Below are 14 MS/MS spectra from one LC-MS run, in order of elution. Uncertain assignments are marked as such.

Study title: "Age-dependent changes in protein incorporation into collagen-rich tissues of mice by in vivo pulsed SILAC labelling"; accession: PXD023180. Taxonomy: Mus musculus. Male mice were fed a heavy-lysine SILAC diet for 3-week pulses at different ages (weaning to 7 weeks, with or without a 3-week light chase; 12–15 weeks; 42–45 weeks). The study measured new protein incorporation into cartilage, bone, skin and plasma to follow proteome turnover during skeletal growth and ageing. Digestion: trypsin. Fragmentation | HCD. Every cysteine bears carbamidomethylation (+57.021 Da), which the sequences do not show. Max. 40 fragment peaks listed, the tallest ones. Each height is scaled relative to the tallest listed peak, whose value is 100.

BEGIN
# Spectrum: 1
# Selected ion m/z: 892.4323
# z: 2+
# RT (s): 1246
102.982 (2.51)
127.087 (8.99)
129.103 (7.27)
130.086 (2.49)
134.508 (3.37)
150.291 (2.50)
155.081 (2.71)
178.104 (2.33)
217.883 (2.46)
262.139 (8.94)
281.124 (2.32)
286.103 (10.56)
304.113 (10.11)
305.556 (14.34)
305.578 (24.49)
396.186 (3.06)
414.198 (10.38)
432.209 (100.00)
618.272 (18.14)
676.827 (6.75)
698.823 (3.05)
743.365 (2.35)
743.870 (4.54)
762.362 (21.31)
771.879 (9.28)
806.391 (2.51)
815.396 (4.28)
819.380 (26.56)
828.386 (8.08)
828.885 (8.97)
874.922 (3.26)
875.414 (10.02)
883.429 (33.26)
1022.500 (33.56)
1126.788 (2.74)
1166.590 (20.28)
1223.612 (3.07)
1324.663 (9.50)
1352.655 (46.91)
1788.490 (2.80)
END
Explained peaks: nothing assigned
Leading candidate: no reliable match
Precursor neutral mass: 1782.850 Da

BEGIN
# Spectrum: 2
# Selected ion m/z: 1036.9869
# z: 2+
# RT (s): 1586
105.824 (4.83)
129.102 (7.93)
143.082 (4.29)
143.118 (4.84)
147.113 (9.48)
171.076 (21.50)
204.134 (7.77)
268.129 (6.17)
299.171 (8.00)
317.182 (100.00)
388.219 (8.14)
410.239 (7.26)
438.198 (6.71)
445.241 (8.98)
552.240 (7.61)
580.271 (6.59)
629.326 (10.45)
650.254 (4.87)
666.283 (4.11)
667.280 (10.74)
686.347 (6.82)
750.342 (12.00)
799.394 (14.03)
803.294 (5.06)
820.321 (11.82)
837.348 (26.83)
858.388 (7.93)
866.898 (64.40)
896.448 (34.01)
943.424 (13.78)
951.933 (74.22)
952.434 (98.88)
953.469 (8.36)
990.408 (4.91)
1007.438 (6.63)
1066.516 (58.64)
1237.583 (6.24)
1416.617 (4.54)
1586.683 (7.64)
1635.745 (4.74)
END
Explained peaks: 129.10 [y1-H2O], 143.08 [int P[Oxidation]G-CO], 143.12 [a2], 147.11 [y1], 171.08 [int P[Oxidation]G], 204.13 [y2], 268.13 [int P[Oxidation]GP], 299.17 [y3-H2O], 317.18 [y3], 388.22 [y4], 438.20 [int P[Oxidation]GPP[Oxidation]G], 445.24 [y5], 552.24 [int P[Oxidation]GPP[Oxidation]GN], 629.33 [y7], 686.35 [y8], 799.39 [y9], 858.39 [y19-NH3²⁺], 866.90 [y19²⁺], 896.45 [y10], 943.42 [y21-NH3²⁺], 951.93 [y21²⁺], 952.43 [y21²⁺ isotope], 953.47 [y11], 1066.52 [y12], 1237.58 [y14], 1635.75 [y18]
Leading candidate: GLP[Oxidation]GPP[Oxidation]GNNGNP[Oxidation]GPP[Oxidation]GPSGAP[Oxidation]GK - likely, 70%
Precursor neutral mass: 2071.959 Da

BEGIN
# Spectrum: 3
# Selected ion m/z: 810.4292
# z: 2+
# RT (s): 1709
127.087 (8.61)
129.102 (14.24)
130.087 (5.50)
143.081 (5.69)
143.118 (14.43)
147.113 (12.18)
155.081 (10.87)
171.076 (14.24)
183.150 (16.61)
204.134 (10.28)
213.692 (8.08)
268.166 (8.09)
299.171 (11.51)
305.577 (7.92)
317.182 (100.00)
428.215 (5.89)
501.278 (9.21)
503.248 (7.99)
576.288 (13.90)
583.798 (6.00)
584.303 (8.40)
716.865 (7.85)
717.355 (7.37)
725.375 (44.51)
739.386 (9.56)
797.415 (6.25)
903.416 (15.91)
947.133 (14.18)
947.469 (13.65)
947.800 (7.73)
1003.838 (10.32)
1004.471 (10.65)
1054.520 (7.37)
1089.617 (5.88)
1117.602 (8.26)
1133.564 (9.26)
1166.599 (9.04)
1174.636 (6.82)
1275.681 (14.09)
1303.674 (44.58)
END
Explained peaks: 127.09 [int GP-CO], 129.10 [y1-H2O], 130.09 [y1-NH3], 143.08 [int P[Oxidation]G-CO], 143.12 [a2], 147.11 [y1], 155.08 [int GP], 171.08 [int P[Oxidation]G], 204.13 [y2], 299.17 [y3-H2O], 317.18 [y3], 428.22 [y4-H2O], 503.25 [y5], 716.87 [y15-NH3²⁺], 725.38 [y15²⁺], 1089.62 [a12], 1117.60 [b12], 1174.64 [b13], 1275.68 [a14], 1303.67 [b14]
Leading candidate: GLP[Oxidation]GPRGPQGALGEP[Oxidation]GK - long shot, 20%; GLPGP[Oxidation]RGPQGALGEP[Oxidation]GK - long shot, 10%; GLPGPRGP[Oxidation]QGALGEP[Oxidation]GK - long shot, 10%
These differ only in where the modification sits.
Precursor neutral mass: 1618.844 Da

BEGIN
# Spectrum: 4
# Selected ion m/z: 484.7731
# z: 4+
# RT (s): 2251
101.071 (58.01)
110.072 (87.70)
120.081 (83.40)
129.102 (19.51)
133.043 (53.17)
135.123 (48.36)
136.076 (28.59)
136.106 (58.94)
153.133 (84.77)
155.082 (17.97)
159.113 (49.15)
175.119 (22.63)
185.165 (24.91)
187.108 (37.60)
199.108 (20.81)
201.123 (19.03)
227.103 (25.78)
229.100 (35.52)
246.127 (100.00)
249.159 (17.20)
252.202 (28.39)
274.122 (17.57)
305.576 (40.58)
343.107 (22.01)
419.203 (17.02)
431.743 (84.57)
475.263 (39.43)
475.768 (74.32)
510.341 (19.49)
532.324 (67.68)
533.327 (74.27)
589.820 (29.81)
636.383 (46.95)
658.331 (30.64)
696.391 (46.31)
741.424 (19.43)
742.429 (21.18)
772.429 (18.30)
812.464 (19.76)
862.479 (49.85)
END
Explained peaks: 110.07 [imm(H)], 129.10 [y1-H2O], 159.11 [a2], 187.11 [b2], 431.74 [y8²⁺], 636.38 [y6], 658.33 [b7-H2O], 862.48 [y8]
Leading candidate: SVHGPPTVSVLPEGPVHVK - toss-up, 60%
Precursor neutral mass: 1935.063 Da

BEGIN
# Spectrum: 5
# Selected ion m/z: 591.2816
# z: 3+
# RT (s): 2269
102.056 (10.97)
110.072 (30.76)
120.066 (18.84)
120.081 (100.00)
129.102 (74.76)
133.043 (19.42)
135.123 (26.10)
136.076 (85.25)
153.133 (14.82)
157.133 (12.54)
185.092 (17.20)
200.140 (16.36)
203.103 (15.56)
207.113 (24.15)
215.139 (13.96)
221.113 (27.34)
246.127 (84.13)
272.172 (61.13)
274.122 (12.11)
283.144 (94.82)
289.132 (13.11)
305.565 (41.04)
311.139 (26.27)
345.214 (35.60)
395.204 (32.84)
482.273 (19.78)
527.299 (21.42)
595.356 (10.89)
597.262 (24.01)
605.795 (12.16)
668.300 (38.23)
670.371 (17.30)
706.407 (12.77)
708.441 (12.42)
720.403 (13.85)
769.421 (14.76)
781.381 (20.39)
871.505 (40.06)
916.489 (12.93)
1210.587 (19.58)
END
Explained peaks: 120.08 [imm(F)], 133.04 [a1], 136.08 [imm(Y)], 246.13 [a2], 274.12 [b2], 395.20 [y3], 597.26 [y5], 605.80 [y11²⁺], 668.30 [y6], 781.38 [y7], 1210.59 [y11]
Leading candidate: CICKPGFQLASDGRY - very likely, 90%
Elemental formula: C76H118N22O23S2; Error: +2.7 ppm; Share of listed intensity explained: 37%; Species: Mus musculus; Precursor neutral mass: 1770.823 Da

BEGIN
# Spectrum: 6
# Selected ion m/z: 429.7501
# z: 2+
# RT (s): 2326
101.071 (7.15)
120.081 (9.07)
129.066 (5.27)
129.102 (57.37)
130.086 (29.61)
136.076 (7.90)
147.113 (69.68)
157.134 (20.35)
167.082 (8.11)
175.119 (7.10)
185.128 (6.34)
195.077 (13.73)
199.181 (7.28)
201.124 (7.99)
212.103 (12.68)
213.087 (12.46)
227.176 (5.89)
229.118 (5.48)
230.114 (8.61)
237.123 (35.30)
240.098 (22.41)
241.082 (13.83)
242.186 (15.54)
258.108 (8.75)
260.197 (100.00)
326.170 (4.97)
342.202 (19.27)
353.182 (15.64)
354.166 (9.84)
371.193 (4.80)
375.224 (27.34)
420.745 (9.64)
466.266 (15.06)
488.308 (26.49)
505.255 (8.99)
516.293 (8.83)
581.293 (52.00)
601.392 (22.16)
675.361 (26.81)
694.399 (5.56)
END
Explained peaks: 101.07 [a1], 129.10 [y1-H2O], 130.09 [y1-NH3], 147.11 [y1], 199.18 [int LL-CO], 201.12 [int LD-CO], 227.18 [int LL], 229.12 [int LD], 230.11 [a2], 240.10 [b2-H2O], 241.08 [b2-NH3], 242.19 [y2-H2O], 258.11 [b2], 260.20 [y2], 342.20 [int LLD], 353.18 [b3-H2O], 354.17 [b3-NH3], 371.19 [b3], 375.22 [y3], 420.75 [prec-H2O²⁺], 466.27 [b4-H2O], 488.31 [y4], 581.29 [b5-H2O], 601.39 [y5]
Leading candidate: QELLDIK - near certain, 99%
Elemental formula: C38H67N9O13; Error: -0.2 ppm; Share of listed intensity explained: 74%; Precursor neutral mass: 857.486 Da

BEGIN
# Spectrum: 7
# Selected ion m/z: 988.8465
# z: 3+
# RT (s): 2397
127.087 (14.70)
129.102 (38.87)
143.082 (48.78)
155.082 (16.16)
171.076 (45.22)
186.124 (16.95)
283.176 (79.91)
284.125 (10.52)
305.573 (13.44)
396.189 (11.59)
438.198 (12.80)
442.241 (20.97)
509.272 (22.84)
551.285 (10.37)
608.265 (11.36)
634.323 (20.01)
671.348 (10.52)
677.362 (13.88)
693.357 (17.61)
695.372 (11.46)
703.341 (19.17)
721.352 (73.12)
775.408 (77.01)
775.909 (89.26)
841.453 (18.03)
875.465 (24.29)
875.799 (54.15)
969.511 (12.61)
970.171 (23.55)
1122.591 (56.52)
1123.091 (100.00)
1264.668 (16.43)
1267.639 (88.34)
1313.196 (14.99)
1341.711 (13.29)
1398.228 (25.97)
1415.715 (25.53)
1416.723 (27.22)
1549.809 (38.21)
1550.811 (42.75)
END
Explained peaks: 127.09 [int GP-CO], 143.08 [a2], 155.08 [int GP], 171.08 [b2], 186.12 [int GK], 283.18 [int PGK], 284.13 [b3], 396.19 [int P[Oxidation]GPAG], 438.20 [b5], 442.24 [y4], 509.27 [int P[Oxidation]GPAGI], 551.29 [int P[Oxidation]GPP[Oxidation]GI], 608.27 [b7], 634.32 [y13²⁺], 671.35 [y7], 693.36 [a8], 703.34 [b8-H2O], 721.35 [b8], 775.41 [y16²⁺], 775.91 [y16²⁺ isotope], 841.45 [y9], 969.51 [y10], 1122.59 [y24²⁺], 1123.09 [y24²⁺ isotope], 1267.64 [y13], 1415.72 [b16], 1416.72 [b16 isotope], 1549.81 [y16], 1550.81 [y16 isotope]
Leading candidate: GP[Oxidation]P[Oxidation]GPP[Oxidation]GIP[Oxidation]GPAGISVPGKP[Oxidation]GQQGLTGAP[Oxidation]GPR - long shot, 25%; GPP[Oxidation]GP[Oxidation]P[Oxidation]GIP[Oxidation]GPAGISVPGKP[Oxidation]GQQGLTGAP[Oxidation]GPR - long shot, 10%
These differ only in where the modification sits.
Precursor neutral mass: 2963.518 Da

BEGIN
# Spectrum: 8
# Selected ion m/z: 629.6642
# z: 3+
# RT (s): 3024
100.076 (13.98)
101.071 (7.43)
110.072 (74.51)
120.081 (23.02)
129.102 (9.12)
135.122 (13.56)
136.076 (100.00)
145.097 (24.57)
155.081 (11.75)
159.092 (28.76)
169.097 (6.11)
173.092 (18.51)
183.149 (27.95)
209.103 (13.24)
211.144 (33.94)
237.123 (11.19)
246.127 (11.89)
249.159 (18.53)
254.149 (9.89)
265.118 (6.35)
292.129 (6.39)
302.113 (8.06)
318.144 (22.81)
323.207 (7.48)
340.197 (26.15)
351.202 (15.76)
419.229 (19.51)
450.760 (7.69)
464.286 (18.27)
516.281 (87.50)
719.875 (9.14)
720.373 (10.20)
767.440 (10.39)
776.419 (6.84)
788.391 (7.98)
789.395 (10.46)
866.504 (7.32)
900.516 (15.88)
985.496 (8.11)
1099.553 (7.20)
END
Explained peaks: 110.07 [imm(H)], 120.08 [imm(F)], 136.08 [imm(Y)], 145.10 [a2], 155.08 [b2-H2O], 173.09 [b2], 209.10 [int HA], 237.12 [int TY-CO], 265.12 [int TY], 318.14 [b3-H2O], 340.20 [y3], 719.88 [y14²⁺], 720.37 [y14²⁺ isotope], 767.44 [y8], 776.42 [y15²⁺], 866.50 [y9]
Leading candidate: ATYLNSFSHVGTGIVHAI - very likely, 90%
Elemental formula: C86H131N23O25; Error: +1.1 ppm; Share of listed intensity explained: 48%; Species: Mus musculus; Precursor neutral mass: 1885.971 Da

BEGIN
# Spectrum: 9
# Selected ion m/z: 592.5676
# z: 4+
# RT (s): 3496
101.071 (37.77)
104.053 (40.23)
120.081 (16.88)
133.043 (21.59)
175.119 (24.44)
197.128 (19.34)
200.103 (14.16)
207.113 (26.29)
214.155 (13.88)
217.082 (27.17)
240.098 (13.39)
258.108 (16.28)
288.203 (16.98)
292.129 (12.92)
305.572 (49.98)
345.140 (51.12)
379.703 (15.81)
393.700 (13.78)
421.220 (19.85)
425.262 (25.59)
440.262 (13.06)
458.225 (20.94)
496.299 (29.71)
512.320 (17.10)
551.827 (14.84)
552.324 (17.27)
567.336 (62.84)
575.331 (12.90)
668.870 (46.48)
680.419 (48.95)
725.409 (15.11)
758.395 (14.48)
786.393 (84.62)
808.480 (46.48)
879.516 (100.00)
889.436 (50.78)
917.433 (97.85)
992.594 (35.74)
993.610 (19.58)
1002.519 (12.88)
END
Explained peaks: 101.07 [imm(Q)], 104.05 [imm(M)], 133.04 [imm(C(cam))], 175.12 [y1], 200.10 [int AQ], 217.08 [int SE], 240.10 [int EQ-H2O], 258.11 [int EQ], 288.20 [y2], 345.14 [int SEQ], 393.70 [b7²⁺], 425.26 [y3], 440.26 [y8²⁺], 458.23 [int ISEQ], 496.30 [y4], 512.32 [b4], 552.32 [y10-NH3²⁺], 567.34 [y5], 668.87 [y12²⁺], 680.42 [y6], 725.41 [y13²⁺], 758.40 [a7], 786.39 [b7], 808.48 [y7], 879.52 [y8], 889.44 [a8], 917.43 [b8], 992.59 [y9]
Leading candidate: IRELCGGMISEQIAQLAAHLR via the M+1 peak - near certain, 99%
Elemental formula: C100H172N32O30S2; Share of listed intensity explained: 81%; Species: Mus musculus; Precursor neutral mass: 2366.241 Da (M+1 peak)

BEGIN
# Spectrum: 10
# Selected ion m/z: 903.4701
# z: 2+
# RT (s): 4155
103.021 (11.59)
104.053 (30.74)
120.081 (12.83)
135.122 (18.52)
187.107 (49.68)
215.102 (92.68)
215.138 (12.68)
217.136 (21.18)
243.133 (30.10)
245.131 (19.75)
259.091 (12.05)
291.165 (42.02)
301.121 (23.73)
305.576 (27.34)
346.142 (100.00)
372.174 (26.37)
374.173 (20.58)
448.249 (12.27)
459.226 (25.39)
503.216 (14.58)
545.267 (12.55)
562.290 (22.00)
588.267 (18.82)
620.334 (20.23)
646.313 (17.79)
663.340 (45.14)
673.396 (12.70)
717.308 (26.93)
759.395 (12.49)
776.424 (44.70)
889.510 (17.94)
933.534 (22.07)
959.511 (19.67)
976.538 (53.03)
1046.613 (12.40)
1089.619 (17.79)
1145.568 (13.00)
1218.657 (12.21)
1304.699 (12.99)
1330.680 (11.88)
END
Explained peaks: 104.05 [imm(M)], 187.11 [a2], 215.10 [b2], 215.14 [int LT], 217.14 [int ML-CO], 243.13 [int LE], 245.13 [int ML], 259.09 [int EE], 291.17 [y3], 346.14 [b3], 372.17 [int LEE], 374.17 [int MLE], 448.25 [y4], 459.23 [b4], 503.22 [int MLEE], 545.27 [y5-NH3], 562.29 [y5], 588.27 [b5], 646.31 [y6-NH3], 663.34 [y6], 717.31 [b6], 759.40 [y7-NH3], 776.42 [y7], 889.51 [y8], 959.51 [y9-NH3], 976.54 [y9], 1089.62 [y10], 1218.66 [y11], 1330.68 [y12-NH3]
Leading candidate: DVMLEELSLLTNR[Deamidated]GSK - very likely, 90%
Elemental formula: C76H132N20O28S; Error: +0.9 ppm; Share of listed intensity explained: 82%; Species: Mus musculus; Precursor neutral mass: 1804.926 Da

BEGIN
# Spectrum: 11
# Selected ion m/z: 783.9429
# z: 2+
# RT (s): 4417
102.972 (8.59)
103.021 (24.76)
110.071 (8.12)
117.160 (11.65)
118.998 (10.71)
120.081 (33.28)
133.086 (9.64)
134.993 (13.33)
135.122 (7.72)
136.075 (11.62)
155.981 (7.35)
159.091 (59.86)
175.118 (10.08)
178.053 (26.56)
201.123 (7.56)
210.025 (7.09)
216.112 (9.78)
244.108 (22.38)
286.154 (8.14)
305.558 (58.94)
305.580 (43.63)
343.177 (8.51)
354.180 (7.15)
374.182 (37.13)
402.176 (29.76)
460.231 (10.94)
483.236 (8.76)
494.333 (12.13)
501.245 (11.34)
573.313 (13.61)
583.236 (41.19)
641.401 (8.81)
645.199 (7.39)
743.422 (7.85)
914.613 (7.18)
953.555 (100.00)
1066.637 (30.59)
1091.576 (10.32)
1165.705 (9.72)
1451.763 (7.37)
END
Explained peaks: 120.08 [imm(F)], 135.12 [y1-H2O], 159.09 [imm(W)], 216.11 [int GW-CO], 244.11 [int GW], 286.15 [int WV], 343.18 [int GWV], 374.18 [a4], 402.18 [b4], 460.23 [y3], 483.24 [b5-H2O], 494.33 [int PIGLL], 501.25 [b5], 573.31 [y4], 641.40 [int PIGLLF], 743.42 [y6], 953.56 [y8], 1066.64 [y9], 1165.71 [y10]
Leading candidate: SAGWVIPIGLLFCK[Label:13C(6)] - very likely, 90%
Elemental formula: C69[13C]6H117N17O17S; Error: -1.5 ppm; Share of listed intensity explained: 56%; Precursor neutral mass: 1565.871 Da

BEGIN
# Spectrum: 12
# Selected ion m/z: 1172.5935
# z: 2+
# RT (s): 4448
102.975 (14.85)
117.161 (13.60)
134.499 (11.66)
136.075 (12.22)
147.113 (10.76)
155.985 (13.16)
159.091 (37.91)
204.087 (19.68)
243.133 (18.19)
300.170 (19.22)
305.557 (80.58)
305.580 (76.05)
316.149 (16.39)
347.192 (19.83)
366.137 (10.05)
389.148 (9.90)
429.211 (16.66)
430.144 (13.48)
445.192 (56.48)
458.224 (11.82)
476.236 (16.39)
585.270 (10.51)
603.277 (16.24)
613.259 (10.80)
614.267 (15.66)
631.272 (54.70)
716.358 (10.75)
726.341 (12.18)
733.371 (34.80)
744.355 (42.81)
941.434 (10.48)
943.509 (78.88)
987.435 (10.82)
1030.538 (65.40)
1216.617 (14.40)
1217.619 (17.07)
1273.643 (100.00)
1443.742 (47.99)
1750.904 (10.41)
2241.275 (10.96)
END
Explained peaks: 147.11 [y1], 159.09 [imm(W)], 243.13 [int LE], 300.17 [int WL], 316.15 [b3], 347.19 [y3], 429.21 [int LEW], 445.19 [b4], 458.22 [y4-H2O], 476.24 [y4], 603.28 [a5], 613.26 [b5-H2O], 614.27 [b5-H2O isotope], 631.27 [b5], 716.36 [a6], 726.34 [b6-H2O], 733.37 [y7], 744.36 [b6], 943.51 [y9], 1030.54 [y10], 1216.62 [y11], 1217.62 [y11 isotope], 1273.64 [y12], 1443.74 [y14]
Leading candidate: SDLEWLRGIGWSPLGSLEAEK via the M+1 peak - very likely, 90%
Elemental formula: C106H163N27O33; Share of listed intensity explained: 69%; Species: Mus musculus; Precursor neutral mass: 2343.172 Da (M+1 peak)

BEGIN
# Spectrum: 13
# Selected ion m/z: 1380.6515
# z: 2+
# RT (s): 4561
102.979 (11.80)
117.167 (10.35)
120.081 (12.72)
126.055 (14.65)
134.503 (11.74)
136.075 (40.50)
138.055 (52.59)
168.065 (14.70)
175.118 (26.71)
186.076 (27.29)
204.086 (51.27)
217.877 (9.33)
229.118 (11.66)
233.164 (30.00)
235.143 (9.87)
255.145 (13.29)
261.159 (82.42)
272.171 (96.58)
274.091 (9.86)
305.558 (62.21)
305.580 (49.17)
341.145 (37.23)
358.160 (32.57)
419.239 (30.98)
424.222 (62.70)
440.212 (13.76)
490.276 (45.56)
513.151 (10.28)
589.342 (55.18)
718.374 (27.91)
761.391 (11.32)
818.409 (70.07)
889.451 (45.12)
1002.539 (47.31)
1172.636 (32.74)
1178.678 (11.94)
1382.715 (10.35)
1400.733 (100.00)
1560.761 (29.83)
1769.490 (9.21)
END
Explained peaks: 120.08 [imm(F)], 136.08 [imm(Y)], 175.12 [y1], 233.16 [a2], 255.15 [y2-NH3], 261.16 [b2], 272.17 [y2], 419.24 [y3], 424.22 [b3], 490.28 [y4], 589.34 [y5], 761.39 [y7], 818.41 [y8], 889.45 [y9], 1002.54 [y10], 1172.64 [y12], 1382.72 [y14-H2O], 1400.73 [y14], 1560.76 [y15]
Leading candidate: LFYVGDGANDFCPMGLLAGGDVAFPR via the M+1 peak - very likely, 95%
Elemental formula: C125H183N31O36S2; Share of listed intensity explained: 63%; Species: Mus musculus; Precursor neutral mass: 2759.288 Da (M+1 peak)

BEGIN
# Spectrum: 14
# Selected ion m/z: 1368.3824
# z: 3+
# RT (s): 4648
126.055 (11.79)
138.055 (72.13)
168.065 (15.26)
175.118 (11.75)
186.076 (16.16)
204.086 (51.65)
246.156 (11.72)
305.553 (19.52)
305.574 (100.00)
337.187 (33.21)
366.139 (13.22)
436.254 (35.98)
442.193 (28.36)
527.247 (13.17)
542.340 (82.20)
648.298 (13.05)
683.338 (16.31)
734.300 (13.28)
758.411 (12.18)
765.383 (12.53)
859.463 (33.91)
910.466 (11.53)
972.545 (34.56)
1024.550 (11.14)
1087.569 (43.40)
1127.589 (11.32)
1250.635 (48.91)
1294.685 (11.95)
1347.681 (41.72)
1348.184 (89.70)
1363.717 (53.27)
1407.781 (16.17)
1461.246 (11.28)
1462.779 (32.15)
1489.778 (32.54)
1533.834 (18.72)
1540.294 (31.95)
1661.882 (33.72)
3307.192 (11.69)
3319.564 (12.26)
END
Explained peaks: 175.12 [y1], 246.16 [y2], 337.19 [b4-H2O], 436.25 [b5-H2O], 527.25 [int PTVND], 542.34 [y5], 683.34 [b7], 758.41 [y7], 765.38 [b8-NH3], 859.46 [y8], 910.47 [b9], 972.55 [y9], 1087.57 [y10], 1250.64 [y11], 1294.69 [b13], 1348.18 [y24²⁺], 1363.72 [y12], 1407.78 [b14], 1461.25 [y26²⁺], 1462.78 [y13], 1489.78 [y27²⁺], 1533.83 [y14], 1540.29 [y28²⁺], 1661.88 [y15]
Leading candidate: VGPTVNDVQLTGLLPN[Deamidated]TEYEVTVQAVLYDLTSEPAKAR via the M+1 peak - very likely, 85%
Elemental formula: C182H293N45O62; Share of listed intensity explained: 62%; Species: Mus musculus; Precursor neutral mass: 4102.125 Da (M+1 peak)